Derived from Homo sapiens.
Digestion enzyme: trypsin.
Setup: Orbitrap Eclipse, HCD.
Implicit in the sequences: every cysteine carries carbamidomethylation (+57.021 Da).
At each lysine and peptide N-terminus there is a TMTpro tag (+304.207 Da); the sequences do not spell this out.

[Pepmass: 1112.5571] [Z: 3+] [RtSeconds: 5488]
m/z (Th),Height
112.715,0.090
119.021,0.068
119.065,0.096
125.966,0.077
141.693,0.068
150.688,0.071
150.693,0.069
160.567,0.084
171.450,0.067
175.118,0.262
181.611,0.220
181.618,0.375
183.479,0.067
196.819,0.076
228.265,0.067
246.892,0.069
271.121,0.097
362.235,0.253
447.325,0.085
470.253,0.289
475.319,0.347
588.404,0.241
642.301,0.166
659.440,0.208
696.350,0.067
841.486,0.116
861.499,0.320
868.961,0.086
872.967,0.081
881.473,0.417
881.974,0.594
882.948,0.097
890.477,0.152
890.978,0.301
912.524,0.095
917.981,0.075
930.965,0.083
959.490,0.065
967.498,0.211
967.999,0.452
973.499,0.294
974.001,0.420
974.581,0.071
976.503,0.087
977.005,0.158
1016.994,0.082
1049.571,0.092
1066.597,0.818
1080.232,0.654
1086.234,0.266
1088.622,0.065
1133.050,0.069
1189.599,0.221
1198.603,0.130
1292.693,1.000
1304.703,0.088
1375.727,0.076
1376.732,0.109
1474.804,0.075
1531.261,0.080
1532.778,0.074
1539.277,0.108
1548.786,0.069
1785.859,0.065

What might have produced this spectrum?
GLLASDLNTDGDMRVT(ph)PEPGAGPTQGLLR
Match confidence: 98%

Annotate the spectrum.
  175.118 y(1)
  362.235 b(1)
  447.325 a(2)
  475.319 b(2)
  588.404 b(3)
  659.440 b(4)
  841.486 y(8)
  861.499 b(6)
  881.473 y(17)-H3PO4++
  881.974 y(17)-H3PO4++ 13C
  912.524 y(9)
  967.498 y(19)-H3PO4++
  967.999 y(19)-H3PO4++ 13C
  973.499 b(16)-H3PO4++
  974.001 b(16)-H3PO4++ 13C
  974.581 b(7)
  1049.571 y(11)-NH3
  1066.597 y(11)
  1088.622 b(8)
  1292.693 y(13)
  1304.703 b(10)
  1375.727 y(14)-H3PO4
  1376.732 y(14)-H3PO4 13C
  1474.804 y(15)-H3PO4

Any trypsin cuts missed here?
The number of missed sites is 1: after R14.

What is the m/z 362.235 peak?
What appears at m/z 362.235 is b(1), namely the first residue (G), charge 1+.